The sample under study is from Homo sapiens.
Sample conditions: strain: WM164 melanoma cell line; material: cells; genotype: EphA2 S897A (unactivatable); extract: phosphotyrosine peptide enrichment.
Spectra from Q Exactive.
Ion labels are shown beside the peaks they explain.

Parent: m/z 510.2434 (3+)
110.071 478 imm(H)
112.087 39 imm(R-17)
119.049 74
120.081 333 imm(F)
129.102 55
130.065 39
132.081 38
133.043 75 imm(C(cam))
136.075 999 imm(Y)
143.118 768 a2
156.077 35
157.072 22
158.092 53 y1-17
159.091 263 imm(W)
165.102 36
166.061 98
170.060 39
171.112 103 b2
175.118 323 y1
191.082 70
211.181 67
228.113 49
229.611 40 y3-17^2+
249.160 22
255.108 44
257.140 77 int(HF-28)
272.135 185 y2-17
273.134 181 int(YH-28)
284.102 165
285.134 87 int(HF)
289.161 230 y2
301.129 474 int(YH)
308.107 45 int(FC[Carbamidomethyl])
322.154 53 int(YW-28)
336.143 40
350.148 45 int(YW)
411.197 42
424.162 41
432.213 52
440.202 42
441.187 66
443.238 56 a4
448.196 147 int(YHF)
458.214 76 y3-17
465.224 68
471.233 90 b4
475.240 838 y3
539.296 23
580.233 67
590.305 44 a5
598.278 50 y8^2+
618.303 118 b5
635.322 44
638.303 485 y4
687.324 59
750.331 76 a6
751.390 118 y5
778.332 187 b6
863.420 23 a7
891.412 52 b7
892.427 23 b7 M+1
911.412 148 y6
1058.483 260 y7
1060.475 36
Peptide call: GLYHFC[Carbamidomethyl]LYWNR
Estimated confidence: near certain, 99%
Chemical formula: C73H97N19O16S | Precursor error: +0.2 ppm | Share of listed intensity explained: 84% | Bond coverage: 9 of 10 | From protein: Adhesion G-protein coupled receptor G1 (ADGRG1, Q9Y653) | Species: Homo sapiens | Measured neutral mass: 1527.708 Da | Order taken from the database: G1-L2